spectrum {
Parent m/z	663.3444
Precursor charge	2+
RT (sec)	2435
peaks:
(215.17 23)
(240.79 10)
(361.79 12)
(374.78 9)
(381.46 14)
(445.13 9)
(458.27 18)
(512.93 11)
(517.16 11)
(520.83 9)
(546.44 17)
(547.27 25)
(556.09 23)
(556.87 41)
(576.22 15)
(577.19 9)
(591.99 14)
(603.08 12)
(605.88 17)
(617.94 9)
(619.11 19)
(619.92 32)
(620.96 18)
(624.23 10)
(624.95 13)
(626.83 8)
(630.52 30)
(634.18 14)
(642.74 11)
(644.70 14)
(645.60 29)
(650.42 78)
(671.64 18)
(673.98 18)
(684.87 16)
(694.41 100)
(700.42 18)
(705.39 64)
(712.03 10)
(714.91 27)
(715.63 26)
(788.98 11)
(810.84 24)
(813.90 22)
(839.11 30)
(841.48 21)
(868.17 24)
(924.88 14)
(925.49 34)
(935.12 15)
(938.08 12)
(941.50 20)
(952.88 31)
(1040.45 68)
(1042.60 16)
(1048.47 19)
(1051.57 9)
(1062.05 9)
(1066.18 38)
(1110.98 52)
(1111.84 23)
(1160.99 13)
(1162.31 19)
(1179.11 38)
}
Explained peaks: 634.18 -> y5, 705.39 -> y6 +A, 925.49 -> y8 +GY, 1040.45 -> y9 +D, 520.83 -> y9 2+, 605.88 -> y11 2+ +VA, 215.17 -> b2 +DV, 458.27 -> b5 +ADG, 1066.18 -> b10, 603.08 -> b6-H2O, 1048.47 -> b10-H2O
Putative IDs:
1. DVADGYANFLIK (very strong)
Mods: none | Formula: C61H92N14O19 | Matched intensity: 22% | Bonds covered: 8 of 11 | Measured neutral mass: 1324.674 Da | Residues the ladder does not order: N8-L10, I11-K12

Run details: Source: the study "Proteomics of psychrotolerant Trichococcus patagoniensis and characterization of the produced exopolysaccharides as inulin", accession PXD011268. Sampled organism(s): Trichococcus patagoniensis. Experimental condition: strain: DSM 18806T; material: cells; treatment: growth at 0 °C; extract: French press lysate, in-gel tryptic digest; fraction: gel slice d. Cleaved with trypsin. Instrument: LTQ Orbitrap, CID. The fragment scans are low resolution (about ±0.5 m/z).